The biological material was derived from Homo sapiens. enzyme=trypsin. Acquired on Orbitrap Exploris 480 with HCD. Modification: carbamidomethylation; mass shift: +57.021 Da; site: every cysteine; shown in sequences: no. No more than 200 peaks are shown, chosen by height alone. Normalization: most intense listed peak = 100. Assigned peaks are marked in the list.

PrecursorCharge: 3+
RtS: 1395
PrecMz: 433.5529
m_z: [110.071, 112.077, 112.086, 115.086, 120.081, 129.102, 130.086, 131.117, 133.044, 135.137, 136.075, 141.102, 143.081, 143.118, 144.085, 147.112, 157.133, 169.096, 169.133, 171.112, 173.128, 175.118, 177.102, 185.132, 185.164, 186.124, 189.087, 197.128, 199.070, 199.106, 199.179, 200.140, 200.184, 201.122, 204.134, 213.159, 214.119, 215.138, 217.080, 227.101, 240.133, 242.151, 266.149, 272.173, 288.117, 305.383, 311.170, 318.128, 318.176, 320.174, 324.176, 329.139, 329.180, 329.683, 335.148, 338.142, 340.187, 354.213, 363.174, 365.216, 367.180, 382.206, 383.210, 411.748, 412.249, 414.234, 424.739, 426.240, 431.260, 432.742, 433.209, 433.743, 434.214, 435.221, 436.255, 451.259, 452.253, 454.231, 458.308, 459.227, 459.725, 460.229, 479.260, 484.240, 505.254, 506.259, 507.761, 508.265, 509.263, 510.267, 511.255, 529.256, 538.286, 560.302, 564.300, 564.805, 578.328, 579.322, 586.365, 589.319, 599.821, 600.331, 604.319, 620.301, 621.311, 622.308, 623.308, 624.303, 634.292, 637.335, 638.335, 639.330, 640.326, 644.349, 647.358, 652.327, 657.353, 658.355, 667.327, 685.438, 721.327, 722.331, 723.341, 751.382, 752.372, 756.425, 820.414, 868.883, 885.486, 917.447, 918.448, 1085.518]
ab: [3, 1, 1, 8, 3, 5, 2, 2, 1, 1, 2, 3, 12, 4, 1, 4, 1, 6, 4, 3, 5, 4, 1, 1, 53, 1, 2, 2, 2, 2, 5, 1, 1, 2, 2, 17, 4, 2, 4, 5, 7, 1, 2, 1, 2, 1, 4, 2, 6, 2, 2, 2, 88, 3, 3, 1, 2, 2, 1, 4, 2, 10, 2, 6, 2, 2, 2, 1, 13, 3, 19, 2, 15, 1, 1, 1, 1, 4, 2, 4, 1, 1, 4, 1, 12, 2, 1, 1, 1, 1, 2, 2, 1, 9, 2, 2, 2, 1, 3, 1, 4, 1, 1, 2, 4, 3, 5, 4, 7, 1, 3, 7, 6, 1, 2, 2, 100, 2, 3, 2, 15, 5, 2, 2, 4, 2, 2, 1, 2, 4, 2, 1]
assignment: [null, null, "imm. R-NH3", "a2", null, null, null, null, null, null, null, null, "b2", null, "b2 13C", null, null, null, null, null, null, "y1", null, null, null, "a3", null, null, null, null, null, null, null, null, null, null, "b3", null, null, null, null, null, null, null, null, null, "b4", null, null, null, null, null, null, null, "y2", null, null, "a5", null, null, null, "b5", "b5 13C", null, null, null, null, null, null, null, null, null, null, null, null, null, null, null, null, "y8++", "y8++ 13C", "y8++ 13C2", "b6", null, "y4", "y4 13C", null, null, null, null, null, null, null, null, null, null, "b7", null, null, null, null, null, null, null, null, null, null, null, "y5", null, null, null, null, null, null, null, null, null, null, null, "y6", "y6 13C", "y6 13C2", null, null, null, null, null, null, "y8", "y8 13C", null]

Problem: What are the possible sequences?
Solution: AAAPAPVSEAVCR, almost certain